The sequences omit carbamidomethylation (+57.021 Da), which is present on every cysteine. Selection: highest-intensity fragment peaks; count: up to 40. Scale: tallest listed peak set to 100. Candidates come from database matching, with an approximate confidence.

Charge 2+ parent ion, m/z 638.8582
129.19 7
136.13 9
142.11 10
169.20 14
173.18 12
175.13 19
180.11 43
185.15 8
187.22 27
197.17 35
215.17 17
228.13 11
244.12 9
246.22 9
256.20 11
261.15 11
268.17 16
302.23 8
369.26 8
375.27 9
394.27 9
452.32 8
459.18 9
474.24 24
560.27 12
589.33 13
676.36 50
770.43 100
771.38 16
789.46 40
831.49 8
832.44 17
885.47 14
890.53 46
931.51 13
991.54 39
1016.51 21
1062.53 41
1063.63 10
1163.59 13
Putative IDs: {"LTATTLSDVLSR": "firm"}
Modified residues: none
Molecular formula: C54H97N15O20
Calculated mass: 1275.7034 Da
Error: -1.2 ppm
Explained intensity: 52%
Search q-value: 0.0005
Protein: Protein furry homolog-like (FRYL, O94915)
Species: Homo sapiens
Neutral mass: 1275.702 Da
Peptide ends: one end was not made by the enzyme
Peak assignments:
- 175.13: y(1)
- 187.22: a(2)
- 197.17: b(2)-H2O
- 215.17: b(2)
- 244.12: y(2)-H2O
- 268.17: b(3)-H2O
- 369.26: b(4)-H2O
- 375.27: y(3)
- 474.24: y(4)
- 589.33: y(5)
- 676.36: y(6)
- 789.46: y(7)
- 890.53: y(8)
- 991.54: y(9)
- 1062.53: y(10)
- 1063.63: y(10) isotope
- 1163.59: y(11)

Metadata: Sample organism: Homo sapiens. Proteomic profiling of nine commonly used hepatocellular carcinoma cell lines, with each cell line's digest fractionated by high-pH reversed-phase chromatography into six fractions and analysed by data-dependent LC-MS/MS. The aim is a proteome overview of the cell lines and a spectral library for DIA quantification. The runs here are the six fractions of one replicate of the HCCLM3 cell line. The sample: run type: fraction series; strain: HCCLM3; material: cultured cells; health: hepatocellular carcinoma; medium: DMEM with 10% fetal bovine serum; extract: whole-cell lysate tryptic peptides, high-pH reversed-phase fractionated; fraction: 6. Proteins were digested with trypsin. The instrument in this experiment was Q Exactive HF; ions were fragmented by HCD. Fragment masses are of low resolution, good to about 0.5 m/z.